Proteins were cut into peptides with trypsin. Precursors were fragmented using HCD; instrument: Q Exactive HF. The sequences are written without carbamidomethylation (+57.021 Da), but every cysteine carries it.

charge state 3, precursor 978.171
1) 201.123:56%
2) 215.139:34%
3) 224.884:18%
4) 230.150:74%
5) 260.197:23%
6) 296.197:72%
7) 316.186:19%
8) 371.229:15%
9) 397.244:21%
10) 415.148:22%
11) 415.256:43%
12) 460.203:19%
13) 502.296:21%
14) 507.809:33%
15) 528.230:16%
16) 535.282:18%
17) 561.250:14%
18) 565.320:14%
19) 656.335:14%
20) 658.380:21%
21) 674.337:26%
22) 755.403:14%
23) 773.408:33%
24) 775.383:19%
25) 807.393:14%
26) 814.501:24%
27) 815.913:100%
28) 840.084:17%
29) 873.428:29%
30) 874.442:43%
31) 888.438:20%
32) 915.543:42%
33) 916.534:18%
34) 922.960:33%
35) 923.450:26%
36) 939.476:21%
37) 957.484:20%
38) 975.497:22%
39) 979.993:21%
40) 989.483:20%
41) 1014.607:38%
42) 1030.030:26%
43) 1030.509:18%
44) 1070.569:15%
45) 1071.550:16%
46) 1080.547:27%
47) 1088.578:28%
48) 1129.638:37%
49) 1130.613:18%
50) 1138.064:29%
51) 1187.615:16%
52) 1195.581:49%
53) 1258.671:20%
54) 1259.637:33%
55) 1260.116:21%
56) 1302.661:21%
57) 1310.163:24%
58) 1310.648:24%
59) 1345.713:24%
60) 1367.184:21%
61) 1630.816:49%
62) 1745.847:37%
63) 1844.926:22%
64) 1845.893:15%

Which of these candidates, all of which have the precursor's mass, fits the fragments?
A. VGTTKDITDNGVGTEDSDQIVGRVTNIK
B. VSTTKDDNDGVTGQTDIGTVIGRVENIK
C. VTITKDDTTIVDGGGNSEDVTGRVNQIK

C fits best. In terms of matched b and y ions, the counts are 1 for A, 1 for B and 30 for C.

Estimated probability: 99%
Fragment ions:
260.197 → y2
502.296 → y4
814.501 → y7
915.543 → y8
1014.607 → y9
507.809 → y9^2
1129.638 → y10
565.320 → y10^2
1258.671 → y11
1345.713 → y12
1630.816 → y16
815.913 → y16^2
1745.847 → y17
873.428 → y17^2
1844.926 → y18
922.960 → y18^2
1030.030 → y20^2
1080.547 → y21^2
1138.064 → y22^2
1195.581 → y23^2
1259.637 → y24^2
1310.163 → y25^2
201.123 → b2
415.256 → b4
658.380 → b6
773.408 → b7
874.442 → b8
975.497 → b9
1088.578 → b10
1302.661 → b12
371.229 → y3-NH3
807.393 → y16-NH3^2
296.197 → b3-H2O
397.244 → b4-H2O
755.403 → b7-H2O
957.484 → b9-H2O
1070.569 → b10-H2O
1071.550 → b10-NH3
215.139 → internal TI
230.150 → internal TK
316.186 → internal TIT
460.203 → internal TKDD